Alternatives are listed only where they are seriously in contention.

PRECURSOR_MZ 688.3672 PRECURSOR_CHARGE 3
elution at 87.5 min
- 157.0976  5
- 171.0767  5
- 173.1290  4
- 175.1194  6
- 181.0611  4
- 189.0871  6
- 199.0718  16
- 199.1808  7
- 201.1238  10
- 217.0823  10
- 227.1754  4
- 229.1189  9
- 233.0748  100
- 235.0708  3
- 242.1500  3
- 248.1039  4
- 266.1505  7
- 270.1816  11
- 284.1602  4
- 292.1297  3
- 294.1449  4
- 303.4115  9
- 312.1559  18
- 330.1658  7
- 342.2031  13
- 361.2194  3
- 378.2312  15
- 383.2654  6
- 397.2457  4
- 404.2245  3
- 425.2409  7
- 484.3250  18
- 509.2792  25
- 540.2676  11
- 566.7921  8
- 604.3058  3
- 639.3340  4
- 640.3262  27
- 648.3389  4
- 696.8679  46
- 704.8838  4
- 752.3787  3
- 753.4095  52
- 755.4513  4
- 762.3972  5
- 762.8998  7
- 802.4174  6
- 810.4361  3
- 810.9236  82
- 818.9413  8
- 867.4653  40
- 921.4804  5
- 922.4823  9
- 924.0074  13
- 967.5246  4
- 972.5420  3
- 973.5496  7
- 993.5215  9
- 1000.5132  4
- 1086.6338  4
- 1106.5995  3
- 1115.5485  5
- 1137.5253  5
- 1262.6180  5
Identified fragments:
ion	m/z
internal-SL-CO	173.13
a2	189.09
b2-H2O	199.07
internal-LL-CO	199.18
internal-SL	201.12
b2	217.08
internal-LL	227.18
internal-LD	229.12
b3-H2O	312.16
b3	330.17
internal-LLD	342.20
y6++	378.23
b4-H2O	425.24
y4	484.33
y8++	509.28
b5-H2O	540.27
y9++	566.79
y10++	640.33
y11++	696.87
y12++	753.41
y6	755.45
y13-NH3++	802.42
y13++	810.92
y14++	867.47
y15++	924.01
y16++	967.52
y8-NH3	1000.51
y9-NH3	1115.55
y10-NH3	1262.62
Best hit: ESLLDILFDFDRDVLRP
Confidence: 0.99
Competing matches: none in contention
Modified residues: none
Theoretical neutral mass: 2062.0735 Da
Share of listed intensity explained: 64%
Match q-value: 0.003
From protein: Putative Peptidoglycan-associated lipoprotein (NITINOP_2314, A0A0S4KXL5)
Location: 74-90
Taxon: Candidatus Nitrospira
Residues the ladder does not order: F10-D11, R12-D13, V14-P17

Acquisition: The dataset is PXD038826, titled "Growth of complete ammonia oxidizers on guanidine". Taxon: Candidatus Nitrospira inopinata. Proteolytic enzyme: trypsin. Data were collected with HCD fragmentation on Q Exactive HF.